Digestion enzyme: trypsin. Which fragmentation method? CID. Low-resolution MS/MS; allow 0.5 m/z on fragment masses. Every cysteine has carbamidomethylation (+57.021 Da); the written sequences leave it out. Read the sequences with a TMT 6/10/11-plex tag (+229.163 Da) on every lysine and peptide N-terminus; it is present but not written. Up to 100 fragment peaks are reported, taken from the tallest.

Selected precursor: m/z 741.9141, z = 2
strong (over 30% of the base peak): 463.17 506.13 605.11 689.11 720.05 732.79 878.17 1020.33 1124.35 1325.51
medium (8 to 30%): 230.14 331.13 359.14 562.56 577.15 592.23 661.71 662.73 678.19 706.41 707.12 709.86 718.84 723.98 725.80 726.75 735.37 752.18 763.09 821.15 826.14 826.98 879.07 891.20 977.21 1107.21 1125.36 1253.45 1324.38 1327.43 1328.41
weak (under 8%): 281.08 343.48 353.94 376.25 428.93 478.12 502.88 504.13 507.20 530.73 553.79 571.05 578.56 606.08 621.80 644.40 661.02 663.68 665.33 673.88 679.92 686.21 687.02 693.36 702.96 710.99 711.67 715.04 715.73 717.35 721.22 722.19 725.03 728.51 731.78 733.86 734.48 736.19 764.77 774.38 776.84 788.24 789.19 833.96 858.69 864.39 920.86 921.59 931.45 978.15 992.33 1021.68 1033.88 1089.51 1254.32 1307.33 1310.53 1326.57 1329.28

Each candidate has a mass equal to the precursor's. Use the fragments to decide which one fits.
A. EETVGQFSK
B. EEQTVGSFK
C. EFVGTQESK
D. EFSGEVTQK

C fits best.

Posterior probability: 99%
Assigned peaks:
331.13  a1
359.14  b1 or y1-NH3
463.17  y2
478.12  a2
506.13  b2
507.20  b2 13C
562.56  y8++
577.15  a3
592.23  y3
605.11  b3
606.08  b3 13C
720.05  y4
721.22  y4 13C
732.79  precursor-H2O++
763.09  b5
821.15  y5
878.17  y6
879.07  y6 13C
891.20  b6
977.21  y7
978.15  y7 13C
992.33  a7
1020.33  b7
1107.21  b8
1124.35  y8
1125.36  y8 13C